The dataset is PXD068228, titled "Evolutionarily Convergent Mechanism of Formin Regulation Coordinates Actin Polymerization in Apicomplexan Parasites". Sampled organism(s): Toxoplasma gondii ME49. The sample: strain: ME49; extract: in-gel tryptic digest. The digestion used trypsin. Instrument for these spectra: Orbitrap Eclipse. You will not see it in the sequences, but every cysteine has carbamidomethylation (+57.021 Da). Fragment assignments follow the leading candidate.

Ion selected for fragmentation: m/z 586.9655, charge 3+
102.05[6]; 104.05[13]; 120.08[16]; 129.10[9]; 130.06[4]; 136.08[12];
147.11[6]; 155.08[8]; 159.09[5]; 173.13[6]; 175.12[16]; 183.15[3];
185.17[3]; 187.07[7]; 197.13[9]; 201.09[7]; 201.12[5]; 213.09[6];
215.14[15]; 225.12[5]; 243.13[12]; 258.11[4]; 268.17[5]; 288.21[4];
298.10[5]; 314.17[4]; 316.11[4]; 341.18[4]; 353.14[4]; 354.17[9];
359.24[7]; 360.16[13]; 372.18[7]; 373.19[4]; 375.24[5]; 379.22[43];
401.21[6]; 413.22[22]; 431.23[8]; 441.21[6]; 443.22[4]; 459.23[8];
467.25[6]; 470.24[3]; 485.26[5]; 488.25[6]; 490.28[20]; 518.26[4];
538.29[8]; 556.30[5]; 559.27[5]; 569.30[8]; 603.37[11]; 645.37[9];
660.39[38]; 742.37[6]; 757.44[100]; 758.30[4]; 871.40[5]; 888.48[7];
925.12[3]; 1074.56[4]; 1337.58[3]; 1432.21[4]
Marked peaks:
ion	m/z
y1	175.12
y2	288.21
y3	359.24
y4	490.28
y5	603.37
y6	660.39
y7	757.44
y7++	379.22
y8	888.48
y10	1074.56
b2	243.13
b3	372.18
b4	485.26
b5	556.30
b7	742.37
b8	871.40
b2-H2O	225.12
b3-H2O	354.17
b4-H2O	467.25
b5-H2O	538.29
a1	102.05
a2	215.14
internal PG	155.08
internal EG	187.07
internal AE	201.09
internal AEG	258.11
internal PGL	268.17
internal EGE-H2O	298.10
internal ELA	314.17
internal EGE	316.11
internal ELAE	443.22
imm. M	104.05
Peptide: EIELAEGEMPGLMALR
Probability correct: 99%
Alternative assignments: none in contention
Modified residues: none
Formula: C75H127N19O25S2
Theoretical neutral mass: 1757.8692 Da
Share of listed intensity explained: 65%
Cleavages seen: 14 of 15
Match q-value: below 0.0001
Protein: Adenosylhomocysteinase (TGME49_225050, S8F0L4)
Protein positions: 130-145
Stretches of unproven order: E1-I2